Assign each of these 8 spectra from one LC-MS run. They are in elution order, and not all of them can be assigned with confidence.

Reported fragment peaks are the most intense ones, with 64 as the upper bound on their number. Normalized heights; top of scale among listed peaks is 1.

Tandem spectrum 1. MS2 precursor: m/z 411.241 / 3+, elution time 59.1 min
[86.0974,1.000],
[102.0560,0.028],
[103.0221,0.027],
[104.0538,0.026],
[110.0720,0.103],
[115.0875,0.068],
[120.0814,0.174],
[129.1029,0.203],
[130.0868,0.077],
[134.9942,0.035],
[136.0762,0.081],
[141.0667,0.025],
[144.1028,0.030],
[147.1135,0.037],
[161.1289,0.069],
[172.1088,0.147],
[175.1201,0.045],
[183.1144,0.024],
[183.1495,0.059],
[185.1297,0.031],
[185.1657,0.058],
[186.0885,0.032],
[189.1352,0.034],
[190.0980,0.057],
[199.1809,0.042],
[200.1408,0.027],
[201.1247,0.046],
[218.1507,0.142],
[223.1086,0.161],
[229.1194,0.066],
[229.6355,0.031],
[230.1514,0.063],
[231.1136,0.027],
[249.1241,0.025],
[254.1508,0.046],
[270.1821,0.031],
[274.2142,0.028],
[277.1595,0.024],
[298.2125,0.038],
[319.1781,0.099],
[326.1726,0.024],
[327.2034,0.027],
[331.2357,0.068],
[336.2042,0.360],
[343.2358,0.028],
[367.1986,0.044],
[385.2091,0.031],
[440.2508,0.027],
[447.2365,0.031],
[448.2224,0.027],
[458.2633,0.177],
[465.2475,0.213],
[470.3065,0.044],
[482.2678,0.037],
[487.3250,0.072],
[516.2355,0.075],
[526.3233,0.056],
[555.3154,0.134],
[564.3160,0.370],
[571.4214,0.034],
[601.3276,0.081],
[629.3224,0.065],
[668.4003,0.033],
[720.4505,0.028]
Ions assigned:
  189.1352 y_1 +R[Methyl]
  336.2042 y_2 +F
  465.2475 y_3 +E
  564.3160 y_4 +V
  230.1514 b_2 +TK
  343.2358 b_3 +L
  458.2633 b_4 +D
  229.6355 b_4++
  555.3154 b_5 +P
  668.4003 b_6 +I
  172.1088 y_1-NH3
  319.1781 y_2-NH3
  447.2365 y_3-H2O
  448.2224 y_3-NH3
  440.2508 b_4-H2O
  201.1247 internal LD-CO
  229.1194 internal LD
  326.1726 internal LDP
  86.0974 Imm-L/I
  102.0560 Imm-E
  120.0814 Imm-F
Likeliest peptide: TKLDPIVEFR[Methyl]
Probability: 0.90

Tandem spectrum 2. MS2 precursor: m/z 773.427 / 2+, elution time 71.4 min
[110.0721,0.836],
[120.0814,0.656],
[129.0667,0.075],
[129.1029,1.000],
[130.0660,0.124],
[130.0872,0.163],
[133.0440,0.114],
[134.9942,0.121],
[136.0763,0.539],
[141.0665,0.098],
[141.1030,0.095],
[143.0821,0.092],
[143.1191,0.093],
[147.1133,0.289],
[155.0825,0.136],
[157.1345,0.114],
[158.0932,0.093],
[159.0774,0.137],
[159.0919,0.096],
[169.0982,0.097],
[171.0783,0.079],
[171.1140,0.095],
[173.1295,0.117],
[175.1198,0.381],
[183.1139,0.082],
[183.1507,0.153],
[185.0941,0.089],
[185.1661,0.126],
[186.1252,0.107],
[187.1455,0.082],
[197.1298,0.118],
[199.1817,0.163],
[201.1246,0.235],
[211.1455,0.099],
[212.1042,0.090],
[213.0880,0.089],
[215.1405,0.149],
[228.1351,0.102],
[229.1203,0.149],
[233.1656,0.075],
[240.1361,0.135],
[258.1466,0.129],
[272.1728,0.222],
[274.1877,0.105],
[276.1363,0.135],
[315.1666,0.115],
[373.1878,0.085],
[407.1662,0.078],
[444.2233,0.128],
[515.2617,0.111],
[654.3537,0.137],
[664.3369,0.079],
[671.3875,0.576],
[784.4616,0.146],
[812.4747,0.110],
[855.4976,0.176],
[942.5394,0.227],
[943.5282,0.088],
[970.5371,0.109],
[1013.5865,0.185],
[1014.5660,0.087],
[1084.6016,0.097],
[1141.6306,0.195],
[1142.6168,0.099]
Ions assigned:
  671.3875 y_6
  784.4616 y_7 +I
  855.4976 y_8 +A
  942.5394 y_9 +S
  1013.5865 y_10 +A
  1084.6016 y_11 +A
  1141.6306 y_12 +G
  159.0774 b_2 +AS
  258.1466 b_3 +V
  654.3537 y_6-NH3
  141.0665 b_2-H2O
  240.1361 b_3-H2O
  444.2233 b_5-H2O
  515.2617 b_6-H2O
  276.1363 internal FGA
  120.0814 Imm-F
Likeliest peptide: ASVFGAASAIPISQGR[Methyl]
Probability: 0.40
Next best: none of these - 0.60

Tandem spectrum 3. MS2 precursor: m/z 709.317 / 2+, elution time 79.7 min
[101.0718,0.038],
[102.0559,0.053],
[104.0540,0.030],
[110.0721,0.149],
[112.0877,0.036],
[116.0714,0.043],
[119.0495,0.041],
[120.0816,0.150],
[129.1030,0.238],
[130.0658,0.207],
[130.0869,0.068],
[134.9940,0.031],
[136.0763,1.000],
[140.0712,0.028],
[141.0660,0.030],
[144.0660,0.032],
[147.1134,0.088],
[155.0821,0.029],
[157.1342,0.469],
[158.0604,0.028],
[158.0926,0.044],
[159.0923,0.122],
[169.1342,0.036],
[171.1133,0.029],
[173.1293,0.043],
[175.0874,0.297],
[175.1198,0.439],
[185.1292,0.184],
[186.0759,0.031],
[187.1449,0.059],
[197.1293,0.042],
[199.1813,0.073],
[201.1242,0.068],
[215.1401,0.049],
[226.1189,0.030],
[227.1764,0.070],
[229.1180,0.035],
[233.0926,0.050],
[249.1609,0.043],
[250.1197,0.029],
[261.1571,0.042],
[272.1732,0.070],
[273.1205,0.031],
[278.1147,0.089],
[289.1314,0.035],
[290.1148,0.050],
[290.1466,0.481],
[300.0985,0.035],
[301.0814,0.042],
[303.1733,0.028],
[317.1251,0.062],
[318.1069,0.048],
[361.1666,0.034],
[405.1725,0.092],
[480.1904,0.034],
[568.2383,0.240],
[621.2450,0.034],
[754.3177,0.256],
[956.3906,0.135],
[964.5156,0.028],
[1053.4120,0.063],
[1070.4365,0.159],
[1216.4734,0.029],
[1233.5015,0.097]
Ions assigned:
  175.1198 y_1 +R
  290.1466 y_2 +D
  405.1725 y_3 +D
  568.2383 y_4 +Y
  754.3177 y_5 +W
  956.3906 y_6 +W[Oxidation]
  1070.4365 y_7 +N
  1233.5015 y_8 +Y
  185.1292 b_2 +AL
  158.0926 y_1-NH3
  273.1205 y_2-NH3
  1053.4120 y_7-NH3
  1216.4734 y_8-NH3
  157.1342 a_2
  250.1197 internal YN-CO
  278.1147 internal YN
  289.1314 internal NW[Oxidation]-CO
  317.1251 internal NW[Oxidation]
  480.1904 internal YNW[Oxidation]
  112.0877 Imm-R-NH3
  136.0763 Imm-Y
  159.0923 Imm-W
Likeliest peptide: ALYNW[Oxidation]WYDDR
Probability: 0.75
Next best: none of these - 0.25

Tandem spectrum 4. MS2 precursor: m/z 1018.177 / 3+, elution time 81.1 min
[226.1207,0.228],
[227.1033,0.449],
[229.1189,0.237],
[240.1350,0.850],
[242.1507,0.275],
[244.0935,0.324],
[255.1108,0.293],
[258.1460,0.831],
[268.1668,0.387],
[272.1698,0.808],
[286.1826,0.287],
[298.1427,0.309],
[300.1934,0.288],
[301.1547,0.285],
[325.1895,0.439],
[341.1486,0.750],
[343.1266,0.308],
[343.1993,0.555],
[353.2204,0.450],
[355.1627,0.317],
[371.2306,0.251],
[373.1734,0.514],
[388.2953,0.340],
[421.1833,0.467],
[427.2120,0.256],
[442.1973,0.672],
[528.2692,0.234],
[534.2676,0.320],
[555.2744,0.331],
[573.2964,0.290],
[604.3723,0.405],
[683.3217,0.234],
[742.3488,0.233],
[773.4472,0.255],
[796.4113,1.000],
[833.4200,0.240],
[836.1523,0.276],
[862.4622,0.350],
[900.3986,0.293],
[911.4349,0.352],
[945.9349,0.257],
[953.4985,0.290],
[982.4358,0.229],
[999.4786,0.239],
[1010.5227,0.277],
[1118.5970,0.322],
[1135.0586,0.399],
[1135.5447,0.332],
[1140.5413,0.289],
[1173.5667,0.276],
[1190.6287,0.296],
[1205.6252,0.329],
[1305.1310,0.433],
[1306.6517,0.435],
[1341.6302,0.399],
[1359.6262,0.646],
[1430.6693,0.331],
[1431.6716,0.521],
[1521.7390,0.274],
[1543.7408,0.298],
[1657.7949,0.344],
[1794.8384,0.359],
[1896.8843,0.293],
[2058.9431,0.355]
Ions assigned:
  427.2120 y_3 +HDR
  555.2744 y_4 +Q
  683.3217 y_5 +Q
  796.4113 y_6 +L
  911.4349 y_7 +D
  1173.5667 y_9 +YV
  1359.6262 y_11 +GE
  1430.6693 y_12 +A
  1543.7408 y_13 +L
  1657.7949 y_14 +N
  1794.8384 y_15 +H
  2058.9431 y_17 +YT
  1135.0586 y_19++ +PI
  1305.1310 y_22++ +PEN
  258.1460 b_3 +AVS
  371.2306 b_4 +L
  1341.6302 y_11-H2O
  1431.6716 y_25-H2O++
  240.1350 b_3-H2O
  353.2204 b_4-H2O
  242.1507 internal LAG
  298.1427 internal APE
  300.1934 internal VSL
  325.1895 internal NPI
  341.1486 internal PEN
Likeliest peptide: AVSLAPENPIYTHNLAGEYVDLQQHDR at M+2
Probability: 0.99

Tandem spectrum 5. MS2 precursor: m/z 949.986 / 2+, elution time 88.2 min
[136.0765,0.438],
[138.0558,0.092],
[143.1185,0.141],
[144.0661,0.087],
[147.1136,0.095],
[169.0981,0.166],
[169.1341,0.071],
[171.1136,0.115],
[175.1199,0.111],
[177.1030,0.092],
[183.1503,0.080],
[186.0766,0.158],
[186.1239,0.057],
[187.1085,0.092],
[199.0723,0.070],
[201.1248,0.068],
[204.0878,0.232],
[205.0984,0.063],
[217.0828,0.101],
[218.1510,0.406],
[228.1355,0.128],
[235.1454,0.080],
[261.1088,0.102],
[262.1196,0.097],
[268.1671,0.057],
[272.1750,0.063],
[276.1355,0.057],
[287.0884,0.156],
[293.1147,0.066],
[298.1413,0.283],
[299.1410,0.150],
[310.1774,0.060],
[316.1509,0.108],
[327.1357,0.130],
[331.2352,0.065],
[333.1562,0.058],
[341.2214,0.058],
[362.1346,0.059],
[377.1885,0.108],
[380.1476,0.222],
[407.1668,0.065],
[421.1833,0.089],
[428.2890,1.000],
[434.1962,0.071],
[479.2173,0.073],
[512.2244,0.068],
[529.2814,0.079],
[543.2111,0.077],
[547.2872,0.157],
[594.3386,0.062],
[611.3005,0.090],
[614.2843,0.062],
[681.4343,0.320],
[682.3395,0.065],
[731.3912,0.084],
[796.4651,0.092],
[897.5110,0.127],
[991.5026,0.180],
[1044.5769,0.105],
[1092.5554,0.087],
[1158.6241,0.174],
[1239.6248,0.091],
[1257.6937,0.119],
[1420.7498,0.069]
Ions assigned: nothing assigned
Likeliest peptide: no confident match

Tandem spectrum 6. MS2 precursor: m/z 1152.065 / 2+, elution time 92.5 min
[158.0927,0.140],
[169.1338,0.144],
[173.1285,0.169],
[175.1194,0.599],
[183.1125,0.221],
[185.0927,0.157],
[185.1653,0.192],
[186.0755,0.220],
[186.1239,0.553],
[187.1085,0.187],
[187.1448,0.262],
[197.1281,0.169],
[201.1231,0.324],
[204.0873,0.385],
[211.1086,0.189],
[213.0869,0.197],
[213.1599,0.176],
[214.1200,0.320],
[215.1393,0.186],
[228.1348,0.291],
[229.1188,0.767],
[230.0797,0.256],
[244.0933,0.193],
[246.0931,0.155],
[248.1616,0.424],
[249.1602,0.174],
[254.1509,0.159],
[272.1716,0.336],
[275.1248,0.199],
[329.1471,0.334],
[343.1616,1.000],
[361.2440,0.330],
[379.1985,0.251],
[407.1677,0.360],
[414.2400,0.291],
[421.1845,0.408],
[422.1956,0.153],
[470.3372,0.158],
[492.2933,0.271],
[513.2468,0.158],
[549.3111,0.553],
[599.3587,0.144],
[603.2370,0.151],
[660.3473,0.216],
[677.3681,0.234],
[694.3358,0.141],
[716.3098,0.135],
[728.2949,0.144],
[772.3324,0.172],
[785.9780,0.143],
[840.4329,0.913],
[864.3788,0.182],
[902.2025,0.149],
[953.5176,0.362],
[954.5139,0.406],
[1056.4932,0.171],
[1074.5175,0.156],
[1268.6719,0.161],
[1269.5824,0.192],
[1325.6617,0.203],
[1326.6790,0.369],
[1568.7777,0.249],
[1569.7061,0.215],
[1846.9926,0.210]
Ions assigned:
  248.1616 y_2 +TK
  361.2440 y_3 +L
  492.2933 y_4 +M
  549.3111 y_5 +G
  677.3681 y_6 +Q
  840.4329 y_7 +Y
  953.5176 y_8 +I
  1268.6719 y_11 +DTV
  1325.6617 y_12 +G
  1568.7777 y_14 +NE
  229.1188 b_2 +ID
  343.1616 b_3 +N
  660.3473 y_6-NH3
  211.1086 b_2-H2O
  201.1231 a_2
  329.1471 internal DNV
  954.5139 y_8 iso1
Likeliest peptide: IDNVSGFNEGDTVIYQGMLTK at M+2
Probability: 0.99

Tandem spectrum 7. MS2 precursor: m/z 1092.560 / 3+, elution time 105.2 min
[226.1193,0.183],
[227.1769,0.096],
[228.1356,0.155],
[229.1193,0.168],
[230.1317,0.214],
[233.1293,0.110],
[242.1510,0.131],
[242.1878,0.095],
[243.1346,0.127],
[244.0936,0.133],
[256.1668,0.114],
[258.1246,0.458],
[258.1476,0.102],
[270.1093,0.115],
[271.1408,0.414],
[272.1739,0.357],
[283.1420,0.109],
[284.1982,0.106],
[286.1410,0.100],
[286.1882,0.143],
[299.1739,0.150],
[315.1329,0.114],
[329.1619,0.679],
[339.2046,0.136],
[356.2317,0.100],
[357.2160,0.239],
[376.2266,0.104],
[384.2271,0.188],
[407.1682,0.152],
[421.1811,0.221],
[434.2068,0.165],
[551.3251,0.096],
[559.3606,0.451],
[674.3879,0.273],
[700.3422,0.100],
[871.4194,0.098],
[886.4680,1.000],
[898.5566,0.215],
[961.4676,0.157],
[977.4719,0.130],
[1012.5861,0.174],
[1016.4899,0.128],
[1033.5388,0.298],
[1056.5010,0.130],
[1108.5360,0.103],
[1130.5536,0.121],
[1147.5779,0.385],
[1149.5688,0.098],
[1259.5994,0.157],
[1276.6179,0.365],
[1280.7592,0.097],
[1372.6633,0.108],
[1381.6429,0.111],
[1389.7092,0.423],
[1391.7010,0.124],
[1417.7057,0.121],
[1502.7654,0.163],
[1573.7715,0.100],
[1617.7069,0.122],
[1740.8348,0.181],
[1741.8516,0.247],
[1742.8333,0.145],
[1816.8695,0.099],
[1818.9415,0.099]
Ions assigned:
  559.3606 y_5
  674.3879 y_6 +D
  886.4680 y_8 +PD
  1033.5388 y_9 +F
  1147.5779 y_10 +N
  1276.6179 y_11 +E
  1389.7092 y_12 +I
  258.1246 b_2 +WA
  329.1619 b_3 +A
  1130.5536 y_10-NH3
  1259.5994 y_11-NH3
  1372.6633 y_12-NH3
  230.1317 a_2
  227.1769 internal II
  229.1193 internal DI
  242.1878 internal KI
  243.1346 internal IE
  244.0936 internal DQ
  256.1668 internal AAL
  258.1476 internal LSG
  284.1982 internal ALV
  315.1329 internal DQA
  357.2160 internal IDK
Likeliest peptide: WAALSGDTADIDKIDQAIIENFPDDTALVR at M+2
Probability: 0.90

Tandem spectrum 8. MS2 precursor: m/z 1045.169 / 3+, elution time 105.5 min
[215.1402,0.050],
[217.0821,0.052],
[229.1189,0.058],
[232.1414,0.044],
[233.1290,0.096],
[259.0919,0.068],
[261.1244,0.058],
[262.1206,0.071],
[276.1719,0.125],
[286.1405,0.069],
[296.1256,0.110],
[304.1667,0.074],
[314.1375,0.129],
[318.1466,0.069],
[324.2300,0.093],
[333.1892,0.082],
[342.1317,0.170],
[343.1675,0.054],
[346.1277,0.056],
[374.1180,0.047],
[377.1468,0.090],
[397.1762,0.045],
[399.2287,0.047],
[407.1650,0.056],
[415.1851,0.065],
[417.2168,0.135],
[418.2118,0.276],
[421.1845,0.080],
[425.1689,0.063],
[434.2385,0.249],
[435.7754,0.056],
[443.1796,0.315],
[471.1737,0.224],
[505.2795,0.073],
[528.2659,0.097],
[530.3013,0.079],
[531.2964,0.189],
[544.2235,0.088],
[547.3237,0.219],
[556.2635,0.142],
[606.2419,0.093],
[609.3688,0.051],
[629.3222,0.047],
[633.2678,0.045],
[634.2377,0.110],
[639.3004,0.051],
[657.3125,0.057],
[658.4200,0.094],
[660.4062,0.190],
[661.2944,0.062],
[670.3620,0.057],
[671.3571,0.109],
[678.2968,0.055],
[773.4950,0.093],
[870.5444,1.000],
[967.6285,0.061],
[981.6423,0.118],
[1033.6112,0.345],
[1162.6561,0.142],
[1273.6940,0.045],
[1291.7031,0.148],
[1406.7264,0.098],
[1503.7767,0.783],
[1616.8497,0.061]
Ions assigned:
  232.1414 y_2 +GR
  333.1892 y_3 +T
  434.2385 y_4 +T
  547.3237 y_5 +L
  660.4062 y_6 +L
  773.4950 y_7 +L
  870.5444 y_8 +P
  435.7754 y_8++
  1033.6112 y_9 +Y
  1162.6561 y_10 +E
  1291.7031 y_11 +E
  1406.7264 y_12 +D
  1503.7767 y_13 +P
  1616.8497 y_14 +L
  678.2968 b_6
  417.2168 y_4-NH3
  530.3013 y_5-NH3
  1273.6940 y_11-H2O
  215.1402 internal LT
  217.0821 internal SE
  229.1189 internal DL
  233.1290 internal YP-CO
  259.0919 internal EE
  261.1244 internal YP
  262.1206 internal FN
  286.1405 internal TPS
  296.1256 internal PSE-H2O
  314.1375 internal PSE
  324.2300 internal PLL
  342.1317 internal PDE
  346.1277 internal SEE
  377.1468 internal FND
  415.1851 internal TPSE
  443.1796 internal PSEE
  471.1737 internal PDEE
  556.2635 internal PSEEL
  634.2377 internal PDEEY
Likeliest peptide: GMFNDLMYTPSEELPDEEYPLLLTTGR at M+2
Probability: 0.99

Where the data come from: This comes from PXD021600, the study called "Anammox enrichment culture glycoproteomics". The study's record names Candidatus Kuenenia stuttgartensis and Candidatus Brocadia sapporoensis. Sample details: material: enrichment culture biomass. Peptides were generated by digestion with trypsin. Instrument: Q Exactive (fragmentation by HCD).